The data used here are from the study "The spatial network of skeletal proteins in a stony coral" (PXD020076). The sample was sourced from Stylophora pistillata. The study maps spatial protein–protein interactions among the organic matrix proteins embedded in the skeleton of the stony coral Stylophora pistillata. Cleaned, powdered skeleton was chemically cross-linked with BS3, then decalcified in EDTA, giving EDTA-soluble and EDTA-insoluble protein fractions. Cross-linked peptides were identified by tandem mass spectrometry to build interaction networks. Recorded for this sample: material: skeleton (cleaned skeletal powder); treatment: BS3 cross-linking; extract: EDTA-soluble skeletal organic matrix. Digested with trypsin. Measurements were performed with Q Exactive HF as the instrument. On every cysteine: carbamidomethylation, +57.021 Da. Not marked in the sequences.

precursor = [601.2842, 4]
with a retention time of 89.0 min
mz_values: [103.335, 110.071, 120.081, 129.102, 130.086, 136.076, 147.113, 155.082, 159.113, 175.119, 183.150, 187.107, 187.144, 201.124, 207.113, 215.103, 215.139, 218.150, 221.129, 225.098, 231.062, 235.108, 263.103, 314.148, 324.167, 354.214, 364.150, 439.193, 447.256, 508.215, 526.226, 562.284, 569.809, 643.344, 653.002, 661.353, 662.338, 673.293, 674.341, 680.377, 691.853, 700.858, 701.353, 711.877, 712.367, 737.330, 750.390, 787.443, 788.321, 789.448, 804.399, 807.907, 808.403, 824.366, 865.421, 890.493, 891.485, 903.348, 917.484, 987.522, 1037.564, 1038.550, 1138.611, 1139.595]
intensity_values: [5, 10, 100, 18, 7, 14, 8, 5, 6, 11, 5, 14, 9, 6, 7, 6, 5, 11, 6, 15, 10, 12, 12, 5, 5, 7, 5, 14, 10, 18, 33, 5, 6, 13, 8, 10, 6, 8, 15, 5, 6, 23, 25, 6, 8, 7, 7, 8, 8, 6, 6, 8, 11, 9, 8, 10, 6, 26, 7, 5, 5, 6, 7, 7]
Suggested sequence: HSVDSFDDVDFTFTKVDTQAK
Probability: 99%
Share of listed intensity explained: 71%
Bond coverage: 18 of 20
Order not fixed by the main ion series: H1-S2, T18-Q19
Fragment ions: 110.07: H immonium, 120.08: F immonium, 129.10: y1-18, 130.09: y1-17, 147.11: y1, 159.11: internal-SV-28, 187.11: internal-SV, 201.12: y2-17, 207.11: internal-SF-28, 215.10: internal-VD, 218.15: y2, 225.10: b2, 231.06: internal-DD, 235.11: internal-SF, 263.10: internal-FD, 324.17: b3, 364.15: internal-DFT, 439.19: b4, 447.26: y4, 508.22: b5-18, 526.23: b5, 562.28: y5, 569.81: y10^2, 643.34: y11^2, 661.35: y6, 673.29: b6, 691.85: y12-18^2, 700.86: y12^2, 750.39: y13^2, 788.32: b7, 789.45: y7, 807.91: y14^2, 808.40: y14^2 iso1, 865.42: y15^2, 890.49: y8, 903.35: b8, 1037.56: y9, 1138.61: y10